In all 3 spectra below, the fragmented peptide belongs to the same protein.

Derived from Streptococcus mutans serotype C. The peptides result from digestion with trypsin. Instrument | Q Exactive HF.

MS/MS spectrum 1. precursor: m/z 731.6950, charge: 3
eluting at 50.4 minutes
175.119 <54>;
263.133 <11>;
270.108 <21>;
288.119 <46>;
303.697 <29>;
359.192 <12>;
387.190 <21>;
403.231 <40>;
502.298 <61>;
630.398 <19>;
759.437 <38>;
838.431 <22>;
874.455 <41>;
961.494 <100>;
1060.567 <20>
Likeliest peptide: ATDVMKETEQVSDEKVLDR, 99%
Fragment matches: y8 961.494 | y4 502.298 | y1 175.119 | b3 288.119 | y7 874.455 | y3 403.231 | y6 759.437 | y14++ 838.431 | b4 387.190 | b3-H2O 270.108 | y9 1060.567 | y5 630.398 | a4 359.192

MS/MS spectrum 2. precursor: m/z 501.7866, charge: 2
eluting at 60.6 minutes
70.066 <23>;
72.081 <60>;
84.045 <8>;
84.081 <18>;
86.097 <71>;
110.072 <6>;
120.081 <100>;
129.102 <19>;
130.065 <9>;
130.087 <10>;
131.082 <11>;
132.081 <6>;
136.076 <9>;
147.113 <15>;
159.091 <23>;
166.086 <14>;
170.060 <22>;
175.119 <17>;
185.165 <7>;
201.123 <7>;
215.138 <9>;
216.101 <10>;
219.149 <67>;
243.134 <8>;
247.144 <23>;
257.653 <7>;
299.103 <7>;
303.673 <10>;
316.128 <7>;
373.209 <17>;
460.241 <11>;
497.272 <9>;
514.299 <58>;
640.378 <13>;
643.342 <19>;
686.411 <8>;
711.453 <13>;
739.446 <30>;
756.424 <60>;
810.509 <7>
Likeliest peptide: FVIEPLER, 99%
Fragment matches: F immonium 120.081 | L/I immonium 86.097 | a2 219.149 | V immonium 72.081 | y6 756.424 | y4 514.299 | b2 247.144 | P immonium 70.066 | y5 643.342 | y1 175.119 | int(IE-CO) 215.138 | y4-NH3 497.272 | int(IE) 243.134 | E-H2O immonium 84.045 | y4++ 257.653

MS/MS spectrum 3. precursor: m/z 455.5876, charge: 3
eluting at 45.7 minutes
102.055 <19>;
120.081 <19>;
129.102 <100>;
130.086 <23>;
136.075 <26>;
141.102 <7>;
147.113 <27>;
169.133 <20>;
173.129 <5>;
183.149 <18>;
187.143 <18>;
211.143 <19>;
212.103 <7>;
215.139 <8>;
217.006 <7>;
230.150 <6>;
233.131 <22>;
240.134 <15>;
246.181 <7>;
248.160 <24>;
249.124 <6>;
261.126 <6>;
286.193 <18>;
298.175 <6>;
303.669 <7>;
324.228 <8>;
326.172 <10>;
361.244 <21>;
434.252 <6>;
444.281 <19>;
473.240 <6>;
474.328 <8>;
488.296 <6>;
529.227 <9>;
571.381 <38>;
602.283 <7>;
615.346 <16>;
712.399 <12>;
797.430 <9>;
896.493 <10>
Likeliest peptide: M[+15.9949]IEFEKPIITK, 99%
Fragment matches: y1-H2O 129.102 | y5 571.381 | y1 147.113 | y2 248.160 | y1-NH3 130.086 | a2 233.131 | y3 361.244 | E immonium 102.055 | F immonium 120.081 | y5++ 286.193 | b3-CH4SO 326.172 | y4 474.328 | int(PII) 324.228 | b5-CH4SO 602.283 | b4-CH4SO 473.240 | b2 261.126 | y8++ 488.296 | y2-H2O 230.150
Likely also present: KAHPYSIVIPPPNVTGK [z=4] - b4 434.252 | y6 615.346 | y7 712.399 | b7 797.430 | b8 896.493

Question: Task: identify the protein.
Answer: DNA-directed RNA polymerase subunit alpha (rpoA, Q8DS36).

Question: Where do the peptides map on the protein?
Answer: MIEFEKPIITK (1-11), FVIEPLER (21-28), ATDVMKETEQVSDEKVLDR (231-249).

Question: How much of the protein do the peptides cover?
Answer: 12% of the sequence (38 out of 312 residues).